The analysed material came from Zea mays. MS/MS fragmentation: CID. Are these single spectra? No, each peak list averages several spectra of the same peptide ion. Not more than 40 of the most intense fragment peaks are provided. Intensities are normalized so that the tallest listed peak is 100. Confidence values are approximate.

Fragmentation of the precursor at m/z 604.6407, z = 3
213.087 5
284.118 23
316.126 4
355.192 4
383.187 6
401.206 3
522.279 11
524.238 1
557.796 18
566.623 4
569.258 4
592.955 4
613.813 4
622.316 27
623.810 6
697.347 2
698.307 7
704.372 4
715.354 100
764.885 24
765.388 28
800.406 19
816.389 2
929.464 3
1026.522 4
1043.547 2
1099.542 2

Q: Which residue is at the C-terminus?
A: It is arginine (R).

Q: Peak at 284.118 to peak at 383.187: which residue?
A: The two peaks differ by 99.069; this matches valine (V), residue mass 99.068.

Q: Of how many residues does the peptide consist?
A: 15 residues.

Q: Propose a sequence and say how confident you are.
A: DPAVWEAPLEFRPER - very strong

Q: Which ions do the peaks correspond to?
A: b2 at 213.087, b3 at 284.118, internal WE at 316.126, a4 at 355.192, b4 at 383.187, y3 at 401.206, y8++ at 522.279, y9++ at 557.796, b5 at 569.258, y10++ at 622.316, b12-H2O++ at 697.347, b6 at 698.307, y5 at 704.372, y11++ at 715.354, y12++ at 764.885, y12++ M+1 at 765.388, y13++ at 800.406, y6-NH3 at 816.389, y7-NH3 at 929.464, y8-NH3 at 1026.522, y8 at 1043.547

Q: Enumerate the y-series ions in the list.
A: y3, y5, y8, y9, y10, y11, y12 and y13.

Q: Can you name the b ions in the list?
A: b2, b3, b4, b5 and b6.

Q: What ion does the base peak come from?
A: The annotation at m/z 715.354 is y11++, which stands for the last 11 residues (WEAPLEFRPER), charge 2+.

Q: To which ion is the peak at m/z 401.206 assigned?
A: The ion y3 accounts for m/z 401.206: the last 3 residues (PER), charge 1+.